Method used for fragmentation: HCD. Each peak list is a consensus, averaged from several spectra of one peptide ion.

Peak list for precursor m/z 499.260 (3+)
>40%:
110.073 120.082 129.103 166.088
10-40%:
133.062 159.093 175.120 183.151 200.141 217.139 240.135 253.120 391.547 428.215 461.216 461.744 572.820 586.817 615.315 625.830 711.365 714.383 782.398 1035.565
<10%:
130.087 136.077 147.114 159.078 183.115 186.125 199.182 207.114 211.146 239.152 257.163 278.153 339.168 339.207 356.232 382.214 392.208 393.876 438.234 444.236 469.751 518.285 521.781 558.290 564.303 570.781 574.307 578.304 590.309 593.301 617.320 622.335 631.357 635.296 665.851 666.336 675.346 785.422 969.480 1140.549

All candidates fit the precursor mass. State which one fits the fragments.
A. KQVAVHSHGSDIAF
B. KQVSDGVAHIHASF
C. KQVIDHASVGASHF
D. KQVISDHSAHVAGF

B

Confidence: 99%
Matched peaks:
166.088,y1
253.120,y2
461.216,y4
574.307,y5
711.365,y6
782.398,y7
469.751,y9++
1140.549,y11
570.781,y11++
257.163,b2
356.232,b3
558.290,b5
615.315,b6
714.383,b7
785.422,b8
461.744,b9++
1035.565,b10
518.285,b10++
586.817,b11++
622.335,b12++
665.851,b13++
239.152,b2-H2O
240.135,b2-NH3
120.082,b2-H2O++
339.207,b3-NH3
578.304,b11-NH3++
159.078,int(AS)
110.073,imm(H)